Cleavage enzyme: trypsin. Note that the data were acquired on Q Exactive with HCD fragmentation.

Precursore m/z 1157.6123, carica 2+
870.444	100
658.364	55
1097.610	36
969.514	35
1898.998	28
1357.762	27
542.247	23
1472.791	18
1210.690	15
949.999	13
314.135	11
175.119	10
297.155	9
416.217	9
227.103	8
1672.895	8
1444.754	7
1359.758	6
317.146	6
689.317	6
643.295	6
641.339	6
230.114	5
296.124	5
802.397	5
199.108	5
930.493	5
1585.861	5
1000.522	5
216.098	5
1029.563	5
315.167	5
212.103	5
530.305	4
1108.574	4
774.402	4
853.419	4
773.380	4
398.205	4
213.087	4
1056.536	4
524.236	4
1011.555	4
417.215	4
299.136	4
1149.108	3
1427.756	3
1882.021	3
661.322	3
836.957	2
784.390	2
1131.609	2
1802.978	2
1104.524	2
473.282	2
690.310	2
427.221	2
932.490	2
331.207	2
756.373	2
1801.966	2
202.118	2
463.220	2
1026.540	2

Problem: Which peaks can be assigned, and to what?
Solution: y(1) at 175.119, y(3) at 331.207, y(5) at 473.282, y(6) at 530.305, y(7) at 658.364, y(8) at 773.380, y(9) at 870.444, y(10) at 969.514, y(11) at 1097.610, y(12) at 1210.690, y(13) at 1357.762, y(14) at 1472.791, y(15) at 1585.861, y(16) at 1672.895, y(16)++ at 836.957, y(17) at 1801.966, y(18) at 1898.998, y(18)++ at 949.999, y(19)++ at 1000.522, b(3) at 315.167, b(4) at 416.217, b(10) at 1104.524, b(13) at 1444.754, y(7)-NH3 at 641.339, y(8)-NH3 at 756.373, y(9)-NH3 at 853.419, b(3)-H2O at 297.155, b(4)-H2O at 398.205, b(13)-NH3 at 1427.756, prec-NH3++ at 1149.108, internal TP at 199.108, internal QT-CO at 202.118, internal QT-H2O at 212.103, internal PD at 213.087, internal SQ at 216.098, internal PE at 227.103, internal QT at 230.114, internal PES-H2O at 296.124, internal SQT-H2O at 299.136, internal PES at 314.135, internal SQT at 317.146, internal PESL at 427.221, internal SLDF at 463.220, internal PESLD at 542.247, internal PESLDF at 689.317, y(17) 13C at 1802.978

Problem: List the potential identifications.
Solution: VSQTPESLDFLKVPDQGAAGVR (99%)

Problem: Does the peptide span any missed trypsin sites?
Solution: 1 altogether: after K12.

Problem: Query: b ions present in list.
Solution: b3, b4, b10 and b13.

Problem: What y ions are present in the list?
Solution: y1, y3, y5, y6, y7, y8, y9, y10, y11, y12, y13, y14, y15, y16, y17, y18 and y19.